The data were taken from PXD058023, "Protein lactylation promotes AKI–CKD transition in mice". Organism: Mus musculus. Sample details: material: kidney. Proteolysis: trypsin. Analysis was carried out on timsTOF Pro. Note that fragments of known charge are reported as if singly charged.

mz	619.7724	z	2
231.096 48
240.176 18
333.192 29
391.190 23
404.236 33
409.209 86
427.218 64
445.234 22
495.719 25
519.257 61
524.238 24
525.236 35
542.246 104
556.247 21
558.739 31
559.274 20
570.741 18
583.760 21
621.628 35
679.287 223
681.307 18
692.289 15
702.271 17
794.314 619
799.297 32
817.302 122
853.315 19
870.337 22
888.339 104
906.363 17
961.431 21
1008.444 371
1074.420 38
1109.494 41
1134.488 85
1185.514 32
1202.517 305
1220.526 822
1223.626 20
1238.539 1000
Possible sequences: {"ETK(hib)DC(cam)DAWK": 0.90}
Elemental formula: C52H79N13O20S
Calculated monoisotopic mass: 1237.5285 Da
Backbone bonds with an ion: 6 of 8
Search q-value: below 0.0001
From protein: Ornithine aminotransferase, mitochondrial (Oat, P29758)
Observed mass: 1237.530 Da
Order taken from the database: D6-A7, W8-K9
Assignments:
* 231.096 = b2
* 333.192 = y2
* 427.218 = b3-H2O
* 445.234 = b3
* 495.719 = y7-H2O(2+)
* 519.257 = y4
* 542.246 = b4-H2O
* 679.287 = y5
* 702.271 = b5-H2O
* 794.314 = y6
* 817.302 = b6-H2O
* 888.339 = b7-H2O
* 1008.444 = y7
* 1074.420 = b8-H2O
* 1109.494 = y8
* 1238.539 = precursor